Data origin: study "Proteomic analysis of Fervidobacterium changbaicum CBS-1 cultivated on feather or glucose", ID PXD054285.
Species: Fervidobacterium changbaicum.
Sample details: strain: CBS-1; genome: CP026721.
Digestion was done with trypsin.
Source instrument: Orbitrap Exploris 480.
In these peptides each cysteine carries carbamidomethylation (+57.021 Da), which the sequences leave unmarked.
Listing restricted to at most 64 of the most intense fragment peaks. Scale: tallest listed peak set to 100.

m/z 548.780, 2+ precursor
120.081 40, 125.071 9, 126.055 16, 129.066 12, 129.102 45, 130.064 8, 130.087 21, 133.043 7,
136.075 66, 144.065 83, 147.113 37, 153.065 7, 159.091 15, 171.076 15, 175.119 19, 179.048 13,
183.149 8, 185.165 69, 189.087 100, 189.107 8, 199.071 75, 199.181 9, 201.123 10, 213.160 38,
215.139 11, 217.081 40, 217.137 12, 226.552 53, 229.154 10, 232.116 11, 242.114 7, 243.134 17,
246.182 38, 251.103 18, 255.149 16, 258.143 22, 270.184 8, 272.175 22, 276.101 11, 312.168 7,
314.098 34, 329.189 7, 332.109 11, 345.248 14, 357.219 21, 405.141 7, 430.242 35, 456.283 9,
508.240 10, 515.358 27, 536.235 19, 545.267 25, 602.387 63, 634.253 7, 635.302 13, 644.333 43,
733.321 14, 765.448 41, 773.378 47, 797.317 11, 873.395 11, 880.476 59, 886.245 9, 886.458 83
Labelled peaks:
  147.113 y1
  246.182 y2
  345.248 y3
  515.358 y5
  602.387 y6
  765.448 y7
  880.476 y8
  217.081 b2
  332.109 b3
  129.102 y1-H2O
  130.087 y1-NH3
  229.154 y2-NH3
  199.071 b2-H2O
  314.098 b3-H2O
  189.087 a2
  258.143 int(SGL)
  136.075 Imm-Y
Candidate peptides:
1. DTDYSGLVVK: 0.99
Elemental formula: C48H77N11O18; Explained intensity: 43%; Bonds covered: 7 of 9; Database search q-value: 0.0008; Protein match: ABC transporter substrate-binding protein (CBS1_09900, A0ABX5QUR6); Neutral mass: 1095.545 Da